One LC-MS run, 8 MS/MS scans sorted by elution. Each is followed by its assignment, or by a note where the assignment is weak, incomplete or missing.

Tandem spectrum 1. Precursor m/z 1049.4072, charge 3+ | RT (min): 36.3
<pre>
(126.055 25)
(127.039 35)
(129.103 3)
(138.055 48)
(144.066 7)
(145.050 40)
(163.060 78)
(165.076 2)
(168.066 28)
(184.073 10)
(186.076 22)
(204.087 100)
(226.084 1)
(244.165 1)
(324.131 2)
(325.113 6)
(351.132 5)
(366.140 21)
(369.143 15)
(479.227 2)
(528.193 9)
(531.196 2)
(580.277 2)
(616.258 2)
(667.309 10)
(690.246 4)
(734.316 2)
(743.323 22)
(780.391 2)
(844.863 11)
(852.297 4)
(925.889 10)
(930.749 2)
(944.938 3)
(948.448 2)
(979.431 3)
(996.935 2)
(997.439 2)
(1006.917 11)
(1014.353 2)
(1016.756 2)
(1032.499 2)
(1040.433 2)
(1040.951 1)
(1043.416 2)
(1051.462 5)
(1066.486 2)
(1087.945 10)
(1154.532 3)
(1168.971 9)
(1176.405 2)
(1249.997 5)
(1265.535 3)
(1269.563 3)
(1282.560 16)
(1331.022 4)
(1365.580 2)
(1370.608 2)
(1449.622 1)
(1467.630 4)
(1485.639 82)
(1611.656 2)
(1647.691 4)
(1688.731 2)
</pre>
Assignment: unknown

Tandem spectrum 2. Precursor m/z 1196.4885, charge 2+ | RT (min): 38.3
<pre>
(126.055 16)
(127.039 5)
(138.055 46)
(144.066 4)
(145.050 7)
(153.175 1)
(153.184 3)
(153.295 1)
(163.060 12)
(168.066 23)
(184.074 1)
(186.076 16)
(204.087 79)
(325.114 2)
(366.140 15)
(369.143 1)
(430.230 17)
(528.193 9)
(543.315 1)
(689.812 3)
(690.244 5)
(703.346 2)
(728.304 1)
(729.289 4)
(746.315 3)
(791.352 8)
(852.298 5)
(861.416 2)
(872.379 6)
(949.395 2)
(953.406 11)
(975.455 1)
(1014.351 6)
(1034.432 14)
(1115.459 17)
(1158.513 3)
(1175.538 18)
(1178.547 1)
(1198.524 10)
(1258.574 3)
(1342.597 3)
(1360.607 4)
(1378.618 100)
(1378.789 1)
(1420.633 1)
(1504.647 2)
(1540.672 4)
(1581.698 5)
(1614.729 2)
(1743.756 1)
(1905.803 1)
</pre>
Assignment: AEN[+1216.4229]GTC[+57.0215]IPGEK
Estimated probability: 0.90
Chemical formula: C93H154N16O54S
Explained peaks:
m/z 1378.618: Y1
m/z 204.087: HexNAc oxonium
m/z 138.055: HexNAc fragment oxonium
m/z 168.066: HexNAc-2H2O oxonium
m/z 1175.538: Y0
m/z 430.230: y4
m/z 186.076: HexNAc-H2O oxonium
m/z 366.140: HexHexNAc oxonium
m/z 1034.432: Y5^2
m/z 953.406: Y4^2
m/z 528.193: Hex2HexNAc oxonium
m/z 791.352: Y2^2
m/z 872.379: Y3^2
m/z 1581.698: Y2
m/z 144.066: HexNAc fragment oxonium
m/z 729.289: b7-NH3
m/z 689.812: Y1^2
m/z 746.315: b7
m/z 703.346: y6
m/z 861.416: y8
m/z 1905.803: Y4
m/z 543.315: y5
m/z 1743.756: Y3
m/z 728.304: b7-H2O
m/z 975.455: y9

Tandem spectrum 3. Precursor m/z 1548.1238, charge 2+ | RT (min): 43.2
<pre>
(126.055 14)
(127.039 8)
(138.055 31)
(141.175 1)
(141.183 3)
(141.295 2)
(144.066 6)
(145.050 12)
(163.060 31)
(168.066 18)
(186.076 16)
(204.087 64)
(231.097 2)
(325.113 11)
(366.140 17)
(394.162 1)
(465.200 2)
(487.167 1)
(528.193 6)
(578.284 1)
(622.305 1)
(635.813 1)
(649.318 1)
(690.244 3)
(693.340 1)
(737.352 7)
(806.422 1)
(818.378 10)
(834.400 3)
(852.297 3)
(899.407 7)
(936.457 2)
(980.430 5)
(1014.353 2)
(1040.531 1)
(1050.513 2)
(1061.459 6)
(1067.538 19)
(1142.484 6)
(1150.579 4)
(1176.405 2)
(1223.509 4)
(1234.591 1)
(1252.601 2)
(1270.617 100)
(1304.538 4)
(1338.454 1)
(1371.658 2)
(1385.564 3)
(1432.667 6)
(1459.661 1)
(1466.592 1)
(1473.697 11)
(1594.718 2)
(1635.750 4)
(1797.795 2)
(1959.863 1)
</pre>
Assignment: TEYAIAN[+2026.6870]ASK picked at isotope +1
Estimated probability: 0.90
Chemical formula: C122H200N14O77
Explained peaks:
m/z 1270.617: Y1
m/z 204.087: HexNAc oxonium
m/z 138.055: HexNAc fragment oxonium
m/z 1067.538: Y0
m/z 168.066: HexNAc-2H2O oxonium
m/z 366.140: HexHexNAc oxonium
m/z 186.076: HexNAc-H2O oxonium
m/z 1473.697: Y2
m/z 818.378: Y3^2
m/z 737.352: Y2^2
m/z 899.407: Y4^2
m/z 144.066: HexNAc fragment oxonium
m/z 528.193: Hex2HexNAc oxonium
m/z 980.430: Y5^2
m/z 1635.750: Y3
m/z 834.400: b8
m/z 465.200: b4
m/z 231.097: b2
m/z 1797.795: Y4
m/z 578.284: b5
m/z 635.813: Y1^2
m/z 394.162: b3
m/z 649.318: b6
m/z 1959.863: Y5

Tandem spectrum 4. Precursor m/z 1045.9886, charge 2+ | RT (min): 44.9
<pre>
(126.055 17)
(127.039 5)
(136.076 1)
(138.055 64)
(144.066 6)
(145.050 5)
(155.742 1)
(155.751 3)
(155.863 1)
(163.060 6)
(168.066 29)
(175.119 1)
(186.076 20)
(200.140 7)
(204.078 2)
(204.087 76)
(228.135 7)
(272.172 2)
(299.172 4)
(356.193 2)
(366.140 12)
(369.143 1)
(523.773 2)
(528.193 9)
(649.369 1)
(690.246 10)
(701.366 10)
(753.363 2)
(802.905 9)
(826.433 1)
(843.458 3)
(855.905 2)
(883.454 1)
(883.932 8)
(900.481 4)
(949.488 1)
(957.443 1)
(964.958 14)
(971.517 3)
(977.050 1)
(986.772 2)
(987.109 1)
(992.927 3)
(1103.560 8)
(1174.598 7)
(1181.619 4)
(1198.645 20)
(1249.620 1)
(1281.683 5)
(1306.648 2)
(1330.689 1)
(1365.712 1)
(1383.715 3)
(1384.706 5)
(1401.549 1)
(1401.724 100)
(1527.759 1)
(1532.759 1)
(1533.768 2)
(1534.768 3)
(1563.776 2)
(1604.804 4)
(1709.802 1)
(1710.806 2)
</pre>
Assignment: NLAGPPVN[+892.3172]STTK
Estimated probability: 0.90
Chemical formula: C85H143N17O43
Explained peaks:
m/z 1401.724: Y1
m/z 204.087: HexNAc oxonium
m/z 138.055: HexNAc fragment oxonium
m/z 168.066: HexNAc-2H2O oxonium
m/z 1198.645: Y0
m/z 186.076: HexNAc-H2O oxonium
m/z 964.958: Y4^2
m/z 366.140: HexHexNAc oxonium
m/z 701.366: Y1^2
m/z 802.905: Y2^2
m/z 528.193: Hex2HexNAc oxonium
m/z 883.932: Y3^2
m/z 228.135: b2
m/z 200.140: a2
m/z 144.066: HexNAc fragment oxonium
m/z 900.481: y9
m/z 299.172: b3
m/z 1604.804: Y2
m/z 971.517: y10
m/z 843.458: y8
m/z 356.193: b4
m/z 826.433: y8-NH3
m/z 883.454: y9-NH3
m/z 649.369: b7

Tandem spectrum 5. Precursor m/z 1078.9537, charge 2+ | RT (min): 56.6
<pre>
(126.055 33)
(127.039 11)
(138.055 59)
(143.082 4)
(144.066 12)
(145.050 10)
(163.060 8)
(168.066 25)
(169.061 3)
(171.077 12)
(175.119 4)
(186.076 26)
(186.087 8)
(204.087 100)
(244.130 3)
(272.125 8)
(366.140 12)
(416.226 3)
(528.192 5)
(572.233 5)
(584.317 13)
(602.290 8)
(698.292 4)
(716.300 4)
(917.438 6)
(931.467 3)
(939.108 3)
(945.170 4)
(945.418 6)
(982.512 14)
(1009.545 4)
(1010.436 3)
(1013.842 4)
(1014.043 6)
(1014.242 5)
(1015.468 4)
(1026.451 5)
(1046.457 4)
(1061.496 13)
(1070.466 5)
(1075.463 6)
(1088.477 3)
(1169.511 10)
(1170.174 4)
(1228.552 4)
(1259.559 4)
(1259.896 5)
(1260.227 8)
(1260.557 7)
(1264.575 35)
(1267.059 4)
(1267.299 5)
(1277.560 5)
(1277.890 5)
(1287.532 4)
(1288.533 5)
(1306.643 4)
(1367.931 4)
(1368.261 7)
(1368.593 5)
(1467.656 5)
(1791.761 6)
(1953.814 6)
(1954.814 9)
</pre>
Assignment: no reliable match

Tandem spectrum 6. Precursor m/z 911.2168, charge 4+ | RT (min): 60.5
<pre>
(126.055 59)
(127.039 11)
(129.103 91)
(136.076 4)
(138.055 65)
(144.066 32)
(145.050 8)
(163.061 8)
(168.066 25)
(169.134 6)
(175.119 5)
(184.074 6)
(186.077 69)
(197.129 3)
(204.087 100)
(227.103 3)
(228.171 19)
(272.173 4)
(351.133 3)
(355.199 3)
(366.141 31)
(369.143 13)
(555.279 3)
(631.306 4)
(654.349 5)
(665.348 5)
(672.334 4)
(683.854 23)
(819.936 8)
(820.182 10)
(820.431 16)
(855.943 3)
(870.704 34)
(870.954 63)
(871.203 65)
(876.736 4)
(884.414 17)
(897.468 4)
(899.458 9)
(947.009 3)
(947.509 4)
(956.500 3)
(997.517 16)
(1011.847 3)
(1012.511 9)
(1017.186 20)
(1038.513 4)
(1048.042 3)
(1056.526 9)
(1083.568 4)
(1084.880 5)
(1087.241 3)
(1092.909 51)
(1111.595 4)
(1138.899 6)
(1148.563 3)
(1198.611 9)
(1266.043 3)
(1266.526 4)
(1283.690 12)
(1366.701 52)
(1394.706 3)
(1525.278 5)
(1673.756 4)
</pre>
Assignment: VKPEAEKVTEATPVSASSVPASVKPDEHASTK plus O-linked sugar of composition HexNAc1Hex1 (+365.132 Da), site not determined
Estimated probability: 0.90
Explained peaks:
m/z 204.087: HexNAc oxonium
m/z 129.103: y1-H2O
m/z 186.077: HexNAc-H2O oxonium
m/z 138.055: HexNAc fragment oxonium
m/z 871.203: Y1^4 iso2
m/z 870.954: Y1^4 iso1
m/z 1366.701: y13
m/z 1092.909: Y0^3
m/z 870.704: Y1^4
m/z 144.066: HexNAc fragment oxonium
m/z 366.141: HexHexNAc oxonium
m/z 168.066: HexNAc-2H2O oxonium
m/z 683.854: y13^2
m/z 1017.186: y30^3
m/z 228.171: b2
m/z 884.414: y8
m/z 997.517: y20^2
m/z 820.431: Y0^4 iso2
m/z 1283.690: b12
m/z 820.182: Y0^4 iso1
m/z 899.458: y18^2
m/z 1198.611: y11
m/z 1012.511: y9
m/z 819.936: Y0^4
m/z 169.134: internal-PV-CO
m/z 1525.278: y30^2
m/z 654.349: b6
m/z 665.348: y20^3
m/z 947.509: b19-H2O^2 iso1
m/z 672.334: y6
m/z 1083.568: b22^2
m/z 1111.595: b10
m/z 897.468: b18-H2O^2
m/z 555.279: internal-PEAEK
m/z 1048.042: y21^2
m/z 355.199: internal-KPE
m/z 947.009: b19-H2O^2
m/z 197.129: internal-PV
m/z 855.943: y17^2
m/z 227.103: internal-PE

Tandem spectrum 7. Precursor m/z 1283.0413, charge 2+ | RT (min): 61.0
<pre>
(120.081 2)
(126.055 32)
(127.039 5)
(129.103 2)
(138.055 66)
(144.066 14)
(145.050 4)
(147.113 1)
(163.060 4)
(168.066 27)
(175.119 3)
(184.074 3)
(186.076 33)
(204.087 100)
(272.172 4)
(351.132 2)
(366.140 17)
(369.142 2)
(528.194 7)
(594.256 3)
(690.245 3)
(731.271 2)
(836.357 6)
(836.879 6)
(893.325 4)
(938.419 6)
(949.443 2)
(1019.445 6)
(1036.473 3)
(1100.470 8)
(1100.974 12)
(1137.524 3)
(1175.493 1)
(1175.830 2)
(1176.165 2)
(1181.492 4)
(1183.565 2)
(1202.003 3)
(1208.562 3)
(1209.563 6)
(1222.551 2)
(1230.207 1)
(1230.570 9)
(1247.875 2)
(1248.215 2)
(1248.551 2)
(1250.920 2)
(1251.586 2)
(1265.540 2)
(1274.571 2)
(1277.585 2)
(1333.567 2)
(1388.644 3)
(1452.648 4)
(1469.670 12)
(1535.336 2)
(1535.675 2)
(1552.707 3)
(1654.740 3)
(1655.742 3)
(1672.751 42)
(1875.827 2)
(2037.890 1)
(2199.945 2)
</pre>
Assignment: FNATSINQSEAC[+57.0215]K and an N-glycan of composition HexNAc3Hex3 (+1095.397 Da), position not fixed by the fragments
Estimated probability: 0.90
Explained peaks:
m/z 204.087: HexNAc oxonium
m/z 138.055: HexNAc fragment oxonium
m/z 1672.751: Y1
m/z 186.076: HexNAc-H2O oxonium
m/z 168.066: HexNAc-2H2O oxonium
m/z 366.140: HexHexNAc oxonium
m/z 144.066: HexNAc fragment oxonium
m/z 1100.974: Y4^2 iso1
m/z 1469.670: Y0
m/z 1100.470: Y4^2
m/z 528.194: Hex2HexNAc oxonium
m/z 938.419: Y2^2
m/z 836.879: Y1^2
m/z 1019.445: y9-NH3
m/z 836.357: y7
m/z 1181.492: Y5^2
m/z 1036.473: y9
m/z 1208.562: y11
m/z 1137.524: y10
m/z 594.256: y5
m/z 1875.827: Y2
m/z 129.103: y1-H2O
m/z 120.081: F immonium
m/z 2199.945: Y4
m/z 949.443: y8
m/z 147.113: y1
m/z 2037.890: Y3

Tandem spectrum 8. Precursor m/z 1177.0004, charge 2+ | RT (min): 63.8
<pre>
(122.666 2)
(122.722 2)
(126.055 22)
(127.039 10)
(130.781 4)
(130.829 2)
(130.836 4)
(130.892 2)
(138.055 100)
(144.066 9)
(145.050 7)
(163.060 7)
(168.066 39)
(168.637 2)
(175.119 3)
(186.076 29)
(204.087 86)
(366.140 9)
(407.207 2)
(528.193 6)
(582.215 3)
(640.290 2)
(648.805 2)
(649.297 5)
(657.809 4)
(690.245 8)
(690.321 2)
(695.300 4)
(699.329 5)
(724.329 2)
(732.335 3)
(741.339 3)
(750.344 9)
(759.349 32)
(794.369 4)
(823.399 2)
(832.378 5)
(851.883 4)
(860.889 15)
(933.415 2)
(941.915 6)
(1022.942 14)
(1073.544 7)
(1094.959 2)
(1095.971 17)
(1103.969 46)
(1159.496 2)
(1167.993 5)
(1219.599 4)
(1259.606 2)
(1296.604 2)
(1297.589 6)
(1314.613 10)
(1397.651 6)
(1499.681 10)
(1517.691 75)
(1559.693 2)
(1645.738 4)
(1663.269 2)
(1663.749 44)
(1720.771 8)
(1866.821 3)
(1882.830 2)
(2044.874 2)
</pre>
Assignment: EEADHLVN[+1038.3751]MTR
Estimated probability: 0.90
Chemical formula: C93H153N19O49S
Explained peaks:
m/z 138.055: HexNAc fragment oxonium
m/z 204.087: HexNAc oxonium
m/z 1517.691: Y1
m/z 1103.969: Y5^2
m/z 1663.749: Y1+Fuc
m/z 168.066: HexNAc-2H2O oxonium
m/z 759.349: Y1^2
m/z 186.076: HexNAc-H2O oxonium
m/z 860.889: Y2^2
m/z 1022.942: Y4^2
m/z 1314.613: Y0
m/z 366.140: HexHexNAc oxonium
m/z 144.066: HexNAc fragment oxonium
m/z 1720.771: Y2
m/z 941.915: Y3^2
m/z 528.193: Hex2HexNAc oxonium
m/z 832.378: Y1+Fuc^2
m/z 695.300: b6
m/z 657.809: Y0^2
m/z 794.369: b7
m/z 1866.821: Y2+Fuc
m/z 175.119: y1
m/z 582.215: b5
m/z 2044.874: Y4
m/z 1882.830: Y3
m/z 407.207: y3

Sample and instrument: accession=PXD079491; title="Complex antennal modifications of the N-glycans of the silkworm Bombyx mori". The sample was taken from Bombyx mori. Silkworm proteins, HILIC-enriched and trypsin-digested in solution (or gel bands in-gel digested), run on an Ultimate 3000 nano-HPLC with PepMap precolumn and a Q Exactive HF by LC-MS/MS. Recorded for this sample: extract: HILIC glycopeptide enrichment, trypsin in-solution digest. The protein sample was treated with trypsin for digestion. Fragmentation by HCD; spectra measured on Q Exactive HF.